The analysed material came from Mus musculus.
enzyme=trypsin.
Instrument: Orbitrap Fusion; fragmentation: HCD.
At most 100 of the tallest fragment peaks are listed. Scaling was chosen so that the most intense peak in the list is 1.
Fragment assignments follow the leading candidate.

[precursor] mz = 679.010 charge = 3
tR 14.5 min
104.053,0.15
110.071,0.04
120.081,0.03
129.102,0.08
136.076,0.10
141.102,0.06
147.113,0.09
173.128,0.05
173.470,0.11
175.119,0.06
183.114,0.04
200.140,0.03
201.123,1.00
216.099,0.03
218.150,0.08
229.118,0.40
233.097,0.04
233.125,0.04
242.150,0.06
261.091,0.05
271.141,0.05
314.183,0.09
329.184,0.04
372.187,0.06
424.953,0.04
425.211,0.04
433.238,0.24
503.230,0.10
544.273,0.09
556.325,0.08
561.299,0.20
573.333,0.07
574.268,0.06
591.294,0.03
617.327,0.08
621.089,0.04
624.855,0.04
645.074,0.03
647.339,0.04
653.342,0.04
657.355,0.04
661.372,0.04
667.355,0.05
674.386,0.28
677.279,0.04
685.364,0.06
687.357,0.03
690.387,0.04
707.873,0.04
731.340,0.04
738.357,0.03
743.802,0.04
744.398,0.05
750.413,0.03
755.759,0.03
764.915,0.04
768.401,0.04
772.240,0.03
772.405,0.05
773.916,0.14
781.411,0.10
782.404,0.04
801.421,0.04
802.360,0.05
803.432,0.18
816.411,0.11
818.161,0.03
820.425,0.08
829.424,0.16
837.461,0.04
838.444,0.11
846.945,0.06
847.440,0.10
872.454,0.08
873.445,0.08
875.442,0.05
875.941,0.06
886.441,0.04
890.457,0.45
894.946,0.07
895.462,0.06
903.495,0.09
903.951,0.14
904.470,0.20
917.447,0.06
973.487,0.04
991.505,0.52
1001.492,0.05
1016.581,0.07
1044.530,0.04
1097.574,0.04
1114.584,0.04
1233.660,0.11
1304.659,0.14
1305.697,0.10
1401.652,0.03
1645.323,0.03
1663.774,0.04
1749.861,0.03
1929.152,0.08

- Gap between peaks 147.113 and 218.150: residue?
  The spacing comes out at 71.037. That corresponds to alanine (A), residue mass 71.037.

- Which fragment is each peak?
  - y_1+, 147.113
- y_2+, 218.150
- y_4+, 433.238
- y_5+, 561.299
- y_6+, 674.386
- y_7+, 803.432
- y_8+, 890.457
- y_9+, 991.505
- y_10+, 1233.660
- y_10++, 617.327
- y_11+, 1304.659
- y_12++, 773.916
- y_13++, 838.444
- y_14++, 903.951
- b_2+, 229.118
- b_5+, 731.340
- b_7+, 1044.530
- y_1-H2O+, 129.102
- y_2-H2O+, 200.140
- y_3-NH3+, 329.184
- y_5-NH3+, 544.273
- y_6-NH3+, 657.355
- y_8-H2O+, 872.454
- y_8-NH3+, 873.445
- y_9-H2O+, 973.487
- y_12-H2O++, 764.915
- y_13-H2O++, 829.424
- y_14-H2O++, 894.946
- a_2+, 201.123
- internal-QS, 216.099
- internal-ME-CO, 233.097
- internal-IQ, 242.150
- internal-ME, 261.091
- internal-K(+114.04)A, 314.183
- internal-EK(+114.04), 372.187
- internal-MEK(+114.04), 503.230
- internal-MEK(+114.04)A, 574.268
- internal-EK(+114.04)AK(+114.04), 685.364
- Imm-M, 104.053

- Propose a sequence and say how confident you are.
  DLMEK(+114.04)AK(+114.04)TSEIQSQAK, strong, 90%

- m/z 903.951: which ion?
  m/z 903.951 is identified as y_14++, representing the last 14 residues (MEKAKTSEIQSQAK), charge 2+.